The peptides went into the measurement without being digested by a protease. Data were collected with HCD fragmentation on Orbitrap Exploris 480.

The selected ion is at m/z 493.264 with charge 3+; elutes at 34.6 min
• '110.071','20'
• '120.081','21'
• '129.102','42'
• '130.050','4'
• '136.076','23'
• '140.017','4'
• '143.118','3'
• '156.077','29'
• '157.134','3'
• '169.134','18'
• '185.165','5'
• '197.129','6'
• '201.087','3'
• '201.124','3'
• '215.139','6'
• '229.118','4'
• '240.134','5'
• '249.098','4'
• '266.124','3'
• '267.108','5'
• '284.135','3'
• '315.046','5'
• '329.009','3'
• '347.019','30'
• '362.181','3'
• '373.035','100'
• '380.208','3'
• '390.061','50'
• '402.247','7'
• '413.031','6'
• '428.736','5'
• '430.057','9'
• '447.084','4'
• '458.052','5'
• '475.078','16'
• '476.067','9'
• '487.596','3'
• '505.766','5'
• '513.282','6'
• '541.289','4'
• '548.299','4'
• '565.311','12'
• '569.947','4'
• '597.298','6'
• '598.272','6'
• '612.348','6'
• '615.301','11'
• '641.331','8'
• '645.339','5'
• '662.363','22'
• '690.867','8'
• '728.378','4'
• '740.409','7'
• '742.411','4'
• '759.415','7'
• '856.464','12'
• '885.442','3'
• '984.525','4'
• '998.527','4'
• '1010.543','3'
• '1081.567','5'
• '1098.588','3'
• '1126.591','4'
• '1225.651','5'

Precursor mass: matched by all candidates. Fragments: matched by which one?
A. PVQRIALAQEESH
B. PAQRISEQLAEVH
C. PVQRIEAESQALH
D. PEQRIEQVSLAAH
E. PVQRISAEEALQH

Candidate E: PVQRISAEEALQH.

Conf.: near certain, 99%
Assigned peaks: 156.077 y1 | 284.135 y2 | 597.298 y5 | 641.331 y11^2 | 690.867 y12^2 | 197.129 b2 | 505.766 b9^2 | 1081.567 b10 | 541.289 b10^2 | 266.124 y2-H2O | 267.108 y2-NH3 | 169.134 a2 | 110.071 imm(H)